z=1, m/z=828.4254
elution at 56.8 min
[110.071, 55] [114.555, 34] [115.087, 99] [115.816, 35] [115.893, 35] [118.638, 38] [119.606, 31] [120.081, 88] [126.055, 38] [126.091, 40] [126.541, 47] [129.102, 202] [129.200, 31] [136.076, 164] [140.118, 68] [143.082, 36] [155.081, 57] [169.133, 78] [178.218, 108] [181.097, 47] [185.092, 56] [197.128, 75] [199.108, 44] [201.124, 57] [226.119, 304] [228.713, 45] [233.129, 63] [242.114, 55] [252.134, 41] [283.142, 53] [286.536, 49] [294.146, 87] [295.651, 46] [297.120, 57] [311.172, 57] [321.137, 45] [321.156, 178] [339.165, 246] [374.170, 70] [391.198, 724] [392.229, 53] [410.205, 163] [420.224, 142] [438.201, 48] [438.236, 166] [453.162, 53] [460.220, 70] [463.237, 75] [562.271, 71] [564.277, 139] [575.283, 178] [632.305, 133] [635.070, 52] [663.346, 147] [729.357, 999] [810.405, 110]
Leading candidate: VPGPSPQF
Reliability: 99%
Calculated mass: 827.4178 Da | Explained intensity: 63% | Backbone bonds with an ion: 6 of 7 | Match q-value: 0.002 | Protein: Breast cancer anti-estrogen resistance protein 1 (BCAR1, P56945) | Protein positions: 130-137 | Species: Homo sapiens | Neutral mass: 827.418 Da
Peak assignments: 120.081 imm. F | 155.081 int PG | 169.133 a2 | 185.092 int PS | 197.128 b2 | 226.119 int PQ | 242.114 int GPS | 252.134 int PGP | 294.146 y2 | 339.165 int PGPS | 391.198 y3 | 410.205 int PSPQ | 420.224 b5-H2O | 438.236 b5 | 460.220 y4-H2O | 564.277 int PGPSPQ | 575.283 y5 | 632.305 y6 | 663.346 b7 | 729.357 y7

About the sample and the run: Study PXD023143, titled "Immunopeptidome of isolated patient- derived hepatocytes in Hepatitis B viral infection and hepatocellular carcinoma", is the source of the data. The material is from Homo sapiens. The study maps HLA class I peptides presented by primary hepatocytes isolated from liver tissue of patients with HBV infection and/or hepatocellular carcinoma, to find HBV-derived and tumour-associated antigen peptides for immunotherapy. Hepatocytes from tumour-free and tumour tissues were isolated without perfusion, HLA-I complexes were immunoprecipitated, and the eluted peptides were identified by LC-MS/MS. Recorded for this sample: extract: HLA-I bound peptides (immunoprecipitation). These are peptides measured without any protease digest. Acquisition details: instrument Orbitrap Fusion Lumos, fragmentation HCD.